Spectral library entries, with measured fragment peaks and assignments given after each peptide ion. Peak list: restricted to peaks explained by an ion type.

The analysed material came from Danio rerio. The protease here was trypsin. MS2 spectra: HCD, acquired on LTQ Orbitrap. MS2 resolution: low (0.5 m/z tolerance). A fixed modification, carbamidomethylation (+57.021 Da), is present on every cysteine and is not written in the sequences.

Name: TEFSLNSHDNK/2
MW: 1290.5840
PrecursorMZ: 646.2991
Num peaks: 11
129.0 15 y1-H2O
147.1 24 y1
203.0 100 a2
231.1 100 b2
261.1 18 y2
496.2 19 y4-NH3
600.1 14 y5
714.5 10 y6
914.5 29 y8
915.5 17 y8 isotope
1061.7 17 y9
Probability: 99%

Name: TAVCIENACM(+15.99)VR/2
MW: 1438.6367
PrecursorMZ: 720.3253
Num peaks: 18
145.1 38 a2
173.0 86 b2
175.0 34 y1
272.2 12 b3
274.1 15 y2
432.1 9 b4
652.3 19 y5
653.1 8 y5 isotope
766.3 38 y6
767.3 11 y6 isotope
831.4 14 a8
877.4 8 y7-H2O
878.4 11 y7-NH3
895.4 100 y7
1008.5 81 y8
1168.5 92 y9
1169.6 8 y9 isotope
1267.6 15 y10
Probability: 99%